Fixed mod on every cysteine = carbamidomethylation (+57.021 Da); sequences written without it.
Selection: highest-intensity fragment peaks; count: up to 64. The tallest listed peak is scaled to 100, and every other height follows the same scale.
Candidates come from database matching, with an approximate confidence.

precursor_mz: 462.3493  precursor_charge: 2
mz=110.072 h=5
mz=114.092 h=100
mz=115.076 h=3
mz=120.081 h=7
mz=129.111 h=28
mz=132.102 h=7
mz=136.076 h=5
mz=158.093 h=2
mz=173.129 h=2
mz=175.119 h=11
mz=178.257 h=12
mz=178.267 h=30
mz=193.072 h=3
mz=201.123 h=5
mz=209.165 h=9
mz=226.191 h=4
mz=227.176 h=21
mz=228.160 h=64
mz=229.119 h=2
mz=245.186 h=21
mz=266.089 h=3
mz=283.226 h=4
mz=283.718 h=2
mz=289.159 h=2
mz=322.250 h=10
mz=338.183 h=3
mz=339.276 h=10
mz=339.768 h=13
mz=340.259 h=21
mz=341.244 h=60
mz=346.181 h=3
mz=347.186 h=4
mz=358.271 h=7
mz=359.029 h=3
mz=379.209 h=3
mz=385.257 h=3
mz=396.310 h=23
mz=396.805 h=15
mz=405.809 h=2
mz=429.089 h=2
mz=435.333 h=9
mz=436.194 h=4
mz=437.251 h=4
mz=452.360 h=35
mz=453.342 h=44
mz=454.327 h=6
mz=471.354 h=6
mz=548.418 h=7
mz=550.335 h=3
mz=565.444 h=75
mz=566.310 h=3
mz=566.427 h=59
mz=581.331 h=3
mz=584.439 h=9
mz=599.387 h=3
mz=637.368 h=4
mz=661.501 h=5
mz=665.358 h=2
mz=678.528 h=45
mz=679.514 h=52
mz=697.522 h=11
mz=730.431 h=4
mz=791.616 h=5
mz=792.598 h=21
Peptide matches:
  LLILLILI - doubtful
  ILLLLLLL - doubtful
  LLLIILIL - doubtful
  LLIILILI - doubtful
Ions assigned, assuming the first:
132.102  y1 +I
245.186  y2 +L
358.271  y3 +I
471.354  y4 +L
584.439  y5 +L
697.522  y6 +I
227.176  b2 +LL
340.259  b3 +I
453.342  b4 +L
566.427  b5 +L
679.514  b6 +I
792.598  b7 +L
114.092  y1-H2O
209.165  b2-H2O
322.250  b3-H2O
435.333  b4-H2O
548.418  b5-H2O
661.501  b6-H2O

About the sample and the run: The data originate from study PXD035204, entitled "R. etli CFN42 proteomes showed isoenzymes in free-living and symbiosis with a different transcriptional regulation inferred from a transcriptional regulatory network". This sample is of Rhizobium etli CFN 42 origin. Comparative proteomics of Rhizobium etli CFN42 grown free-living for 6 h in ammonium-succinate minimal medium versus bacteroids isolated from Phaseolus vulgaris nodules at 18 days post-inoculation. Protein profiles were used to identify condition-specific isoenzymes and to infer transcriptional regulatory networks for each state. Cells lysed in urea/CHAPS, reduced, alkylated with IAA, ethanol-precipitated, lysines chemically acetylated, trypsin-digested, SDC removed; nano-LC-MS/MS on Orbitrap, MaxQuant label-free identification. Sample conditions: strain: CFN42; material: free-living cells; setting: free-living culture; time: 6 h growth; medium: minimal medium with ammonium chloride and succinate. The protease here was trypsin. Mass spectrometer: LTQ. Fragmentation method: HCD.